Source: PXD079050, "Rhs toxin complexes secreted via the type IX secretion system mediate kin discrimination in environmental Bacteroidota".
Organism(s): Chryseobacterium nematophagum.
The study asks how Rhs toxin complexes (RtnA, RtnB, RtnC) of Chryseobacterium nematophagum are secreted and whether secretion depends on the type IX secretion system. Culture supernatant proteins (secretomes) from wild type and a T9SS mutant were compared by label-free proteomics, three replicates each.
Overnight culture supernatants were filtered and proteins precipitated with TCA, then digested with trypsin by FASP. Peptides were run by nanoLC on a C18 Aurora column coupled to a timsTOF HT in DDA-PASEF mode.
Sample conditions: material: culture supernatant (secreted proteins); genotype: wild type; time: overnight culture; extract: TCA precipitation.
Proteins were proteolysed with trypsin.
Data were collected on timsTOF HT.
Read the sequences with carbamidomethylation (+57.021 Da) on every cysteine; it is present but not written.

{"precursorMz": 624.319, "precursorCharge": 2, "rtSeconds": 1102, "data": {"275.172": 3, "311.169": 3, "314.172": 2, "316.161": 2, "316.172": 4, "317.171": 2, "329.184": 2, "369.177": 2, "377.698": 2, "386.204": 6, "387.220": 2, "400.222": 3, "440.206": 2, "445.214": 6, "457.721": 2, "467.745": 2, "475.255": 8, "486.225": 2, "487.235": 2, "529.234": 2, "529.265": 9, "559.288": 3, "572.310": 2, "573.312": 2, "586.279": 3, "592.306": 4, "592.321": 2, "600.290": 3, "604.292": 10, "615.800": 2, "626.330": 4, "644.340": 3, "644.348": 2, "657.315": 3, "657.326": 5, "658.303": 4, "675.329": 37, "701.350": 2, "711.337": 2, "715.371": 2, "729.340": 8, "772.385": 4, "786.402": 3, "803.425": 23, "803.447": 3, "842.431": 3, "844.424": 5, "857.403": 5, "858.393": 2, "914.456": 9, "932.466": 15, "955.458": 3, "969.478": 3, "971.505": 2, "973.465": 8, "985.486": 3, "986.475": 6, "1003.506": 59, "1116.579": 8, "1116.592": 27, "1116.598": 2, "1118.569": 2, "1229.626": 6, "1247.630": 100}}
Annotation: {"y2": 275.172, "y4": 475.255, "y5": 604.292, "y6": 675.329, "y7": 803.425, "y8": 932.466, "y9": 1003.506, "y10": 1116.592, "b3": 316.172, "b4": 445.214, "b5": 573.312, "b6": 644.340, "b8": 844.424, "b9": 973.465, "b9^2": 487.235, "y3-18": 386.204, "y5-18": 586.279, "y6-18": 657.315, "y6-17": 658.303, "y7-17": 786.402, "y8-18": 914.456, "y9-18": 985.486, "y9-17": 986.475, "b6-18": 626.330, "b9-18": 955.458, "p-17^2": 615.800, "p": 1247.630, "AEK-18 internal": 311.169, "LAE internal": 314.172, "AEK internal": 329.184, "AEKA internal": 400.222}
Likeliest peptide: MLAEKAEAEQK
Assignment confidence: firm
Molecular formula: C52H90N14O19S
Cleavages seen: 9 of 10
Source protein: peptidylprolyl isomerase (D1632_09790, A0A3M7LFE4)
Protein's organism: Chryseobacterium nematophagum
Order not fixed by the main ion series: Q10-K11